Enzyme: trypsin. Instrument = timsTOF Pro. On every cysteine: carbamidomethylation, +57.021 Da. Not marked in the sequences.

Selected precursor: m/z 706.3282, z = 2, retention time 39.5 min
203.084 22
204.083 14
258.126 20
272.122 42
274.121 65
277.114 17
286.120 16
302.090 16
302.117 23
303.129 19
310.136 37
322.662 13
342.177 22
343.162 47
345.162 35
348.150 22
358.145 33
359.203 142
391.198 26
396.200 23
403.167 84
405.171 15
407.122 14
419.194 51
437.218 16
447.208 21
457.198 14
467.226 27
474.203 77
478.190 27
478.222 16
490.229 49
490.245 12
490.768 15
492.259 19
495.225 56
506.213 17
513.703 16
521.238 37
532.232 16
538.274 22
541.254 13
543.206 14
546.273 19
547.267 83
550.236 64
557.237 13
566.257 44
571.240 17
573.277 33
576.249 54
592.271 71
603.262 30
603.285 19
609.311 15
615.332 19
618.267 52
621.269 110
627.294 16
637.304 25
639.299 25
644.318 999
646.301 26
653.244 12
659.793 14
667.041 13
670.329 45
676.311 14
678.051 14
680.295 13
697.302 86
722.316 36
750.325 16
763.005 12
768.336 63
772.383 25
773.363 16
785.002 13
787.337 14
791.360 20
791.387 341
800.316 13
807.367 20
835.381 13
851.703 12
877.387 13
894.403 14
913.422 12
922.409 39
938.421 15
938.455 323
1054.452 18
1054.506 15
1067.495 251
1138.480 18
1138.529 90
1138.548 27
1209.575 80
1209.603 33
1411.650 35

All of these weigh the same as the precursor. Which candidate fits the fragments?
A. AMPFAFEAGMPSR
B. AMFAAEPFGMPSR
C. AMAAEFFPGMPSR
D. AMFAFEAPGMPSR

Select C (AMAAEFFPGMPSR). b and y ions with a match: 8 for A, 9 for B, 18 for C and 10 for D.

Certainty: 0.99
Ion assignments: y3 (359.20); y4 (490.25); y5 (547.27); y6 (644.32); y6²⁺ (322.66); y7 (791.39); y7²⁺ (396.20); y8 (938.46); y9 (1067.50); y10 (1138.53); y11 (1209.58); b2 (203.08); b3 (274.12); b4 (345.16); b5 (474.20); b6 (621.27); b7 (768.34); b9 (922.41); y3-NH3 (342.18); y6-NH3 (627.29); y7-H2O (773.36); b6-H2O (603.26); b7-H2O (750.33); precursor (1411.65); int(AAE) (272.12); int(PGM) (286.12); int(MAAE) (403.17); int(AAEF) (419.19); int(AEFF) (495.23); int(EFFP) (521.24)